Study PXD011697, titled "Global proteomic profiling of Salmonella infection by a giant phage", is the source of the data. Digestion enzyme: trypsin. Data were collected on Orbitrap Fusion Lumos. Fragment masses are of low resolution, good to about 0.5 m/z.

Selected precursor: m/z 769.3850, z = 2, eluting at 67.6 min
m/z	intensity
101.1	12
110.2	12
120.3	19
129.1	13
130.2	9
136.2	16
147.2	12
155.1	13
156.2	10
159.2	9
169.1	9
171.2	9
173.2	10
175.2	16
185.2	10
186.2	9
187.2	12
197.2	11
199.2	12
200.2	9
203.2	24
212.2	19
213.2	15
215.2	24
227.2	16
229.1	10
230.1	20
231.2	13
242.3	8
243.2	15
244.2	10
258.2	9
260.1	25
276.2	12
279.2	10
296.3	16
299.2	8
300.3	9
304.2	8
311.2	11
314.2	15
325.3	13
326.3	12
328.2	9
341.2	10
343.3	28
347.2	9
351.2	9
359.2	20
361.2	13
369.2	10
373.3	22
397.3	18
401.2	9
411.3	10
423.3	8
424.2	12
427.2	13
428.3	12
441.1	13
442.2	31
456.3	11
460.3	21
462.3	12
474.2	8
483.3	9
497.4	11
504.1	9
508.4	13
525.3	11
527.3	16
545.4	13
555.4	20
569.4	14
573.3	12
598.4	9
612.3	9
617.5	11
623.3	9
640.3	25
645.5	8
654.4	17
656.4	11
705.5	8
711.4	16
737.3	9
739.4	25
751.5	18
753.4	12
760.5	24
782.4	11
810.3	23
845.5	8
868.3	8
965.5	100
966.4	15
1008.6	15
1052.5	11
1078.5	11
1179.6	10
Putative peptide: VMQTLPDVEQAVAH (0.99)
PTMs: none
Theoretical neutral mass: 1536.7606 Da
Error: -3.4 ppm
Termini: one end was not made by the enzyme
Assignments:
- 156.2: y1
- 227.2: y2
- 326.3: y3
- 397.3: y4
- 525.3: y5
- 654.4: y6
- 753.4: y7
- 965.5: y9
- 483.3: y9^2
- 1179.6: y11
- 231.2: b2
- 359.2: b3
- 460.3: b4
- 573.3: b5
- 341.2: b3-H2O
- 442.2: b4-H2O
- 555.4: b5-H2O
- 203.2: a2
- 545.4: a5
- 760.5: precursor-H2O^2
- 110.2: immonium H
- 966.4: y9 iso1